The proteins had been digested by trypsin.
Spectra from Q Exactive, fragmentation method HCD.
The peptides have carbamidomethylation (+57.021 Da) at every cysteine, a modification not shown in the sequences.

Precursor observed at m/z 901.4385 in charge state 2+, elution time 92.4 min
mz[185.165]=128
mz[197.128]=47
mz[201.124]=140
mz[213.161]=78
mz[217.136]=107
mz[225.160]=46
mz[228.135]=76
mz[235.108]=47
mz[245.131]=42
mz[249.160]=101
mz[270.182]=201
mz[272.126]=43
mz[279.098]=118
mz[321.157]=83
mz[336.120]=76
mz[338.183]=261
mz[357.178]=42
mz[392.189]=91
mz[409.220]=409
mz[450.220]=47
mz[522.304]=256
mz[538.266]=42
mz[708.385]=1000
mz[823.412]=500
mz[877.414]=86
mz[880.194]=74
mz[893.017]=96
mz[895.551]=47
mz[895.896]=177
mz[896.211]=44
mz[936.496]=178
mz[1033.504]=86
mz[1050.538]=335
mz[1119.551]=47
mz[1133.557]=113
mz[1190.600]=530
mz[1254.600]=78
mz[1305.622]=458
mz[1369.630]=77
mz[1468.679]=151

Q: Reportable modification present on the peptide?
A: Yes, report oxidation on M7.

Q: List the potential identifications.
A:
  VGLYDGM(ox)NLDWLAYR 99%

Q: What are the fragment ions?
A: 228.14 internal-NL; 235.11 internal-AY; 270.18 b3; 279.10 internal-YD; 321.16 y2-17; 336.12 internal-YDG; 338.18 y2; 409.22 y3; 522.30 y4; 708.39 y5; 823.41 y6; 936.50 y7; 1033.50 y8-17; 1050.54 y8; 1190.60 y10-64; 1254.60 y10; 1305.62 y11-64; 1369.63 y11

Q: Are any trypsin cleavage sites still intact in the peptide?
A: No missed sites.

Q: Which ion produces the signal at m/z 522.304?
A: m/z 522.304 corresponds to y4, i.e. the last 4 residues (LAYR), charge 1+.

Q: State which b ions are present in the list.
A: b3.